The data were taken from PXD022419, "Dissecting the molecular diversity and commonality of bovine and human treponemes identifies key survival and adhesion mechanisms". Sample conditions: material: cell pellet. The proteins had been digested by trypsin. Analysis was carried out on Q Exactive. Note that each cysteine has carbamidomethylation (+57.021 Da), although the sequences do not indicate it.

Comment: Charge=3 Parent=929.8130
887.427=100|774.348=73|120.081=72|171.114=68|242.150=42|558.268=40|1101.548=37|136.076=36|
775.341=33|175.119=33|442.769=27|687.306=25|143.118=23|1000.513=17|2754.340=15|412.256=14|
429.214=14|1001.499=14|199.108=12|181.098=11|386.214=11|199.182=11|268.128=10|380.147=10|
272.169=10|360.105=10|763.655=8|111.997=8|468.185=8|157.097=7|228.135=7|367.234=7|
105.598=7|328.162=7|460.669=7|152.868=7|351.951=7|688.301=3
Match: GLALGLGIDEDVTSPTFTLISEYYGR
Est. probability: 90%
Molecular formula: C126H195N29O42 | Theoretical neutral mass: 2786.4014 Da | Explained intensity: 74% | Bond coverage: 10 of 25 | Source protein: tRNA threonylcarbamoyladenosine biosynthesis protein TsaE (tsaE, A0A0B7GSJ9) | Residues: 44-69 | Observed mass: 2786.417 Da
Fragment assignments: 120.081 [Imm-F] | 136.076 [Imm-Y] | 143.118 [a2] | 171.114 [b2] | 175.119 [y1] | 181.098 [PT-H2O internal] | 199.108 [PT internal] | 228.135 [GLG internal] | 242.150 [b3] | 360.105 [DED internal] | 380.147 [SEY internal] | 412.256 [b5] | 558.268 [y4] | 687.306 [y5] | 774.348 [y6] | 887.427 [y7] | 1000.513 [y8] | 1101.548 [y9]